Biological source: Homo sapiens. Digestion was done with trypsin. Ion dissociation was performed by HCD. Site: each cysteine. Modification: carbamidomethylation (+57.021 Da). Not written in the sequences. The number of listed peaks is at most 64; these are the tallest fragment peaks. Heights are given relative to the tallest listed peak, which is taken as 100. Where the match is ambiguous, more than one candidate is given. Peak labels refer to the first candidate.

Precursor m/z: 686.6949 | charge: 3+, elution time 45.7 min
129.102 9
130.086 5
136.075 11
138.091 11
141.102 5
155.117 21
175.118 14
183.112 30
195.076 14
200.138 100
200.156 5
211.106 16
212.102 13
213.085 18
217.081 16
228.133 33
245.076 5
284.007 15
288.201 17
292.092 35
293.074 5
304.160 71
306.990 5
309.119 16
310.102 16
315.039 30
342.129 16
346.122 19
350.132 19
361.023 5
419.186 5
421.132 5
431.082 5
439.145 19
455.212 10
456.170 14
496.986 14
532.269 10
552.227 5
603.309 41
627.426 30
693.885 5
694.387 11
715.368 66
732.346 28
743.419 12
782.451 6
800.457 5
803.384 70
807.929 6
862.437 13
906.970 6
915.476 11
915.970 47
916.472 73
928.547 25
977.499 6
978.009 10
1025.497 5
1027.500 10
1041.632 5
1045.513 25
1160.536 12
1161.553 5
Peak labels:
* 129.102 = y1-H2O
* 130.086 = y1-NH3
* 200.138 = a2
* 211.106 = b2-NH3
* 228.133 = b2
* 346.122 = int. SEE
* 627.426 = y5
* 693.885 = y12^2
* 743.419 = y13^2
* 807.929 = y14^2
* 906.970 = y16-H2O^2
* 915.970 = y16^2
* 916.472 = y16^2 isotope
* 928.547 = y8
* 1041.632 = y9
Best candidate: NLSEEVEN(deam)TISVDRPVKK
Probability: 90%
Modified residues: deamidation on N8; Residues whose order the peaks leave open: N1-L2, S3-E4, E7-T9, S11-D13, R14-K18